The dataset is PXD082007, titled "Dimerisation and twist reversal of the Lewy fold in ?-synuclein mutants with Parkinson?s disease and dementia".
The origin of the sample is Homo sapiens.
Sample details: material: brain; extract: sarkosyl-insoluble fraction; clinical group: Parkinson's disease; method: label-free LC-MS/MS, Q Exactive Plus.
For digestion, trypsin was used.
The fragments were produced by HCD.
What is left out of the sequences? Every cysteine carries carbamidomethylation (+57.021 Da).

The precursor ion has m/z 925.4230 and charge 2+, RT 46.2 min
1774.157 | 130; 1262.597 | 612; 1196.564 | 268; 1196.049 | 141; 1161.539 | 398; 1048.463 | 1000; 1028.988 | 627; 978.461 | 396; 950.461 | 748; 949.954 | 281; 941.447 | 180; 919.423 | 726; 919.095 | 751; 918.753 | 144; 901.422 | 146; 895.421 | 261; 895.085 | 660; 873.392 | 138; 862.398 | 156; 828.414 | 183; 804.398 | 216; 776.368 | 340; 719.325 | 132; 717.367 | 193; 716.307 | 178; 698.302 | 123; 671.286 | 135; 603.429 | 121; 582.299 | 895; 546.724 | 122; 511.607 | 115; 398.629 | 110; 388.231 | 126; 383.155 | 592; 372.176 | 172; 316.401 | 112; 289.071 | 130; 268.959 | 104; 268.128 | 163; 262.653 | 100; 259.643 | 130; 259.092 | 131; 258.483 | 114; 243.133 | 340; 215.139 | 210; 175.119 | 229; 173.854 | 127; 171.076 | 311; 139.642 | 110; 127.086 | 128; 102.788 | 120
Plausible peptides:
1) IEESETIEDSSNQAAAR (confidence 0.99)
Monoisotopic mass: 1848.8337 Da | Precursor error: -1.2 ppm | Matched intensity: 31% | Bond coverage: 10 of 16 | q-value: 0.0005 | Order not shown by the fragments: I1-E2, S4-E5, S11-Q13
Explained peaks:
y1 175.119
y4 388.231
y7 717.367
y8 804.398
y9 919.423
y10 1048.463
y11 1161.539
y12 1262.597
b2 243.133
b3 372.176
b6-H2O 671.286
a2 215.139